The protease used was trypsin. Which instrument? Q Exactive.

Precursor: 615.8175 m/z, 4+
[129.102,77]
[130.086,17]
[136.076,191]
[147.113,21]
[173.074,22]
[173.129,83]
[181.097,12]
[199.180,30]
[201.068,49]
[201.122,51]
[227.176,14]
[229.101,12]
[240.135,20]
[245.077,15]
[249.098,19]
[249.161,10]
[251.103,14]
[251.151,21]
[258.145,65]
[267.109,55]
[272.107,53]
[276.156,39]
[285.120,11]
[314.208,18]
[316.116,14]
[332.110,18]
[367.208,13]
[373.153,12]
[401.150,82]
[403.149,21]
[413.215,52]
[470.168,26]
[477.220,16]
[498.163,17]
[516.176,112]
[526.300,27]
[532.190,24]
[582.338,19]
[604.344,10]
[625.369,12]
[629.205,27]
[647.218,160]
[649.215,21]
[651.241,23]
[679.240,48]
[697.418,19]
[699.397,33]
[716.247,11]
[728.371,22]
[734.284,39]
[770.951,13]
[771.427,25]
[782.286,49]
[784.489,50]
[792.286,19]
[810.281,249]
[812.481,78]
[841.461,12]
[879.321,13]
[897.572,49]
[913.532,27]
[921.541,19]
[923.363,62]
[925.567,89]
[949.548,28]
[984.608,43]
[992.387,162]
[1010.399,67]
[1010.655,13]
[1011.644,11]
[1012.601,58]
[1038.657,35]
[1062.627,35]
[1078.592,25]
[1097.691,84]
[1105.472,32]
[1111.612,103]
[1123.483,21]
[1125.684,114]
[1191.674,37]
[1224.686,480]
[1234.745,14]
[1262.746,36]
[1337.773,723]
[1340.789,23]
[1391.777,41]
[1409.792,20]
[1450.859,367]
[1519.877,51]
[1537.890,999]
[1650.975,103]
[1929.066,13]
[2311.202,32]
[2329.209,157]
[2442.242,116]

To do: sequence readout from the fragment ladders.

The precursor at m/z 615.8175, charge 4+, has a neutral mass of 2459.241 Da.

y series, reading in from the C-terminus, initial value water plus a proton (19.018):
y1 147.113: +128.095 = K
y2 276.156: +129.043 = E
y3 413.215: +137.059 = H
y4 526.300: +113.085 = L/I
y5 625.369: +99.069 = V
y6 728.371: +103.002 = C
y7 841.461: +113.090 = L/I
y9 1111.612: +270.151 = tentatively N + R, order unknown
y10 1224.686: +113.074 = L/I
y11 1337.773: +113.087 = L/I
y12 1450.859: +113.086 = L/I
y13 1537.890: +87.031 = S
y14 1650.975: +113.085 = L/I
y16 1929.066: +278.091 = tentatively D + Y, or F + M, or M + M(+15.99), order unknown
y(n) 2329.209: +400.143 = a gap, left open
Last y ion to whole peptide (MH+): 131.04 = M

b series from the N-terminal end, starting value H+ (1.007):
b2 229.101: +228.094 = tentatively D + L/I, or E + V, or M + P, or N + N, order unknown
b3 332.110: +103.009 = C
b4 403.149: +71.039 = A
b5 532.190: +129.041 = E
b6 647.218: +115.028 = D
b7 810.281: +163.063 = Y
b8 923.363: +113.082 = L/I
b9 1010.399: +87.036 = S
b10 1123.483: +113.084 = L/I

Across the two ladders, b 229.101 to the complement of y 2329.209: 97.05 = P

Sequence with mass gaps: MPCAEDYLSLLL<gap 270.151>LCVLHEK. Mass does not tell L from I, so L stands for either.

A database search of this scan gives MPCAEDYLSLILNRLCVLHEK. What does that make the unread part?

270.151 Da is NR, whose residues add up to 270.144.
Peptide mass: 2459.237 Da (calculated).

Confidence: secure
Marked peaks:
ion	m/z
y1-H2O	129.102
y1-NH3	130.086
Y immonium	136.076
y1	147.113
internal PC-CO	173.074
internal LS-CO	173.129
internal LI-CO	199.180
internal PC	201.068
internal LS	201.122
internal LI	227.176
b2	229.101
internal ED	245.077
internal HE-H2O	249.098
internal LH	251.151
y2-H2O	258.145
internal HE	267.109
internal PCA	272.107
y2	276.156
internal LSL	314.208
internal AED	316.116
b3	332.110
internal PCAE	401.150
b4	403.149
y3	413.215
internal PCAED	516.176
y4	526.300
b5	532.190
y5	625.369
b6-H2O	629.205
b6	647.218
internal PCAEDY	679.240
y6	728.371
a7	782.286
b7	810.281
y7	841.461
b8	923.363
b9-H2O	992.387
b9	1010.399
b10-H2O	1105.472
y9	1111.612
b10	1123.483
y10	1224.686
y11	1337.773
y12	1450.859
y13-H2O	1519.877
y13	1537.890
y14	1650.975
y16	1929.066
y20-H2O	2311.202
y20	2329.209